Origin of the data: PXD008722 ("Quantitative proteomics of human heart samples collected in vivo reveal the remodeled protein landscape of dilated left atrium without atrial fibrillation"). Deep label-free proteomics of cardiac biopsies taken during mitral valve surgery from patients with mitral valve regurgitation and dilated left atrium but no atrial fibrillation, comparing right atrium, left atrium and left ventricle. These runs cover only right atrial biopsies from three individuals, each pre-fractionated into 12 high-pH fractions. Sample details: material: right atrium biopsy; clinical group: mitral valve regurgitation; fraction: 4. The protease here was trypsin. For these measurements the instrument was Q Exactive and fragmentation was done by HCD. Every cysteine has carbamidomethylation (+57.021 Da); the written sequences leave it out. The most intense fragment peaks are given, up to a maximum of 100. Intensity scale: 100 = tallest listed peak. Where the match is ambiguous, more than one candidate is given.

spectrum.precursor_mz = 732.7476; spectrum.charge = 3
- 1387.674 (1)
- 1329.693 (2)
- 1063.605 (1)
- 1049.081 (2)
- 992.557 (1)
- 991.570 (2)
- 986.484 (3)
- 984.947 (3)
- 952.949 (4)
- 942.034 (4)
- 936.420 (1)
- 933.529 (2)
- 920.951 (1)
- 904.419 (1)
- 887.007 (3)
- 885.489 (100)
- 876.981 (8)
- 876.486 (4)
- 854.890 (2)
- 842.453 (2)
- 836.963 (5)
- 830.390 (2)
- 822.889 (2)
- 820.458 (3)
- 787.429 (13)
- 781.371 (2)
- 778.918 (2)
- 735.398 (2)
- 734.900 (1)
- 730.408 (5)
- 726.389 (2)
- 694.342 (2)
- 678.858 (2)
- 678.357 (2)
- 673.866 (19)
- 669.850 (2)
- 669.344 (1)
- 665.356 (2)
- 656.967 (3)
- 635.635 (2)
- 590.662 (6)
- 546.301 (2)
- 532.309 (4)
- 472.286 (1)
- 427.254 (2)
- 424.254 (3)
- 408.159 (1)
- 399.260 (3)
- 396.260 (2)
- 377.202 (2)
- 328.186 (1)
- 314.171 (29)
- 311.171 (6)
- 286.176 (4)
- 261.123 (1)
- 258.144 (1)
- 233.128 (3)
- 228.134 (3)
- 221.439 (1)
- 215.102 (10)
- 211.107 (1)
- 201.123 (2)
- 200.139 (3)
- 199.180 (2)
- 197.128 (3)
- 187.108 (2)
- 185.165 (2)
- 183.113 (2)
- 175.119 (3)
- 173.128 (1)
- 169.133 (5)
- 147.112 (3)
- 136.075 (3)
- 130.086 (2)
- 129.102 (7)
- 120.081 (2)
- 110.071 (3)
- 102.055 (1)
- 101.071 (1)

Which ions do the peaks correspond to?
y1 175.119
y4 472.286
y9 1063.605
y9++ 532.309
y12++ 673.866
y13++ 730.408
y14++ 787.429
y15++ 836.963
y16++ 885.489
y17++ 942.034
y18++ 991.570
y19++ 1049.081
b2 215.102
b3 314.171
b4 427.254
y4-NH3++ 228.134
y12-NH3 1329.693
y12-NH3++ 665.356
y14-NH3++ 778.918
y16-H2O++ 876.486
y16-NH3++ 876.981
a2 187.108
a3 286.176
a4 399.260
internal-PV-CO 169.133
internal-IS-CO 173.128
internal-IS-H2O 183.113
internal-PV 197.128
internal-IS 201.123
internal-PVN 311.171
internal-DVI 328.186
internal-IPVN 424.254
Q immonium 101.071
E immonium 102.055
H immonium 110.071

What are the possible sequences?
VDVIPVNLPGEHGQRLPISR (confident)

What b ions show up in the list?
b2, b3 and b4.